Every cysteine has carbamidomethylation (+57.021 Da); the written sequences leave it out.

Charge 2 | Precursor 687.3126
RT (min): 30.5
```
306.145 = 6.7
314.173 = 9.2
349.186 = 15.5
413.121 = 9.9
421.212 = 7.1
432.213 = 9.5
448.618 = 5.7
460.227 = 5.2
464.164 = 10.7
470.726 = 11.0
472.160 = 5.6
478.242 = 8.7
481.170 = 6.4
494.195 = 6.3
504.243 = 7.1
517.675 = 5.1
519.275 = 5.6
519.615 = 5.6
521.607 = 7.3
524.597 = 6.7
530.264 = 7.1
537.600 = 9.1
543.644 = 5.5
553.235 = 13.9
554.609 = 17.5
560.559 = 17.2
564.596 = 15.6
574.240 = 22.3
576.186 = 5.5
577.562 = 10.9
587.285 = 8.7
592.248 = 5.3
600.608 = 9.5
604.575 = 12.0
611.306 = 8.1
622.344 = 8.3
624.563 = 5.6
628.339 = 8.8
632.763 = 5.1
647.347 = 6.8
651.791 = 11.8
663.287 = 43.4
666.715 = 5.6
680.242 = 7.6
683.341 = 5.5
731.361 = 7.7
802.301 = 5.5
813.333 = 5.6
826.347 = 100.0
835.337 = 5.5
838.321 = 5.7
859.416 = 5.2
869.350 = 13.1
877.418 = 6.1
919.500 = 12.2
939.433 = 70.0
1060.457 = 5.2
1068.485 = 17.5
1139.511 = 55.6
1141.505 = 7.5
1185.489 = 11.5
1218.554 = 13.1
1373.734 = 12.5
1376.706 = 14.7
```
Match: AYAELYAQDDSK - 99%
Modifications: none | Share of listed intensity explained: 42% | Backbone bonds with an ion: 7 of 11
Assignments: b3 at 306.145, b5-H2O at 530.264, y5-H2O at 574.240, y5 at 592.248, y11++ at 651.791, y6 at 663.287, y7 at 826.347, y8 at 939.433, y9 at 1068.485, y10 at 1139.511

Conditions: Proteins were subjected to digestion with trypsin. For these measurements the instrument was timsTOF Pro.